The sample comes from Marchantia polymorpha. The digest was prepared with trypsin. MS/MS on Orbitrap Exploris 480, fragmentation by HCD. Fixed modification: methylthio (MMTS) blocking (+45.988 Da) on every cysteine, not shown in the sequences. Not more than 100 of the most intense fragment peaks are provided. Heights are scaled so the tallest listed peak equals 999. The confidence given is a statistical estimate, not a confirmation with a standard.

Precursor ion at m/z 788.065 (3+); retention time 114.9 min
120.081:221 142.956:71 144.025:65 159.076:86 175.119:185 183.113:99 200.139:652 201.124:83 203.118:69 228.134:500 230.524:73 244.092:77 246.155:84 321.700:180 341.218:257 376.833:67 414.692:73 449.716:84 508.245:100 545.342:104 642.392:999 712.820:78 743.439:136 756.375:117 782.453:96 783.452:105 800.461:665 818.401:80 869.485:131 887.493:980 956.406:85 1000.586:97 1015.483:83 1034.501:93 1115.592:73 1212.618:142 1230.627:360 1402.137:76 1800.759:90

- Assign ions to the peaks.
  175.119 y1 +R; 246.155 y2 +A; 545.342 y5 +SLV; 642.392 y6 +P; 321.700 y6^2; 743.439 y7 +T; 800.461 y8 +G; 887.493 y9 +S; 1000.586 y10 +L; 1230.627 y12 +DD; 228.134 b2 +NL; 341.218 b3 +L; 818.401 b7; 782.453 y8-H2O; 869.485 y9-H2O; 1212.618 y12-H2O; 1015.483 b9-H2O; 200.139 a2; 159.076 int GT; 183.113 int TV-H2O; 201.124 int TV; 244.092 int NE; 120.081 imm(F)

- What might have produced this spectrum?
  NLLNESFNTVDDLSGTPSLVAR
Probability: 99%
Other possibilities: n/a

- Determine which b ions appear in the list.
  b2, b3 and b7.

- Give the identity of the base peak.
  m/z: 642.392 | Ion: y6 | Description: the last 6 residues (PSLVAR), charge 1+

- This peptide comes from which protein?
  Uncharacterized protein (Mp_6g02820, A0AAF6BMW8), residues 31 to 52; the same sequence is also encoded elsewhere (other genes: 1).

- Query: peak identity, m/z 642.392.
  The peak at m/z 642.392 is the ion y6, which here means the last 6 residues (PSLVAR), charge 1+.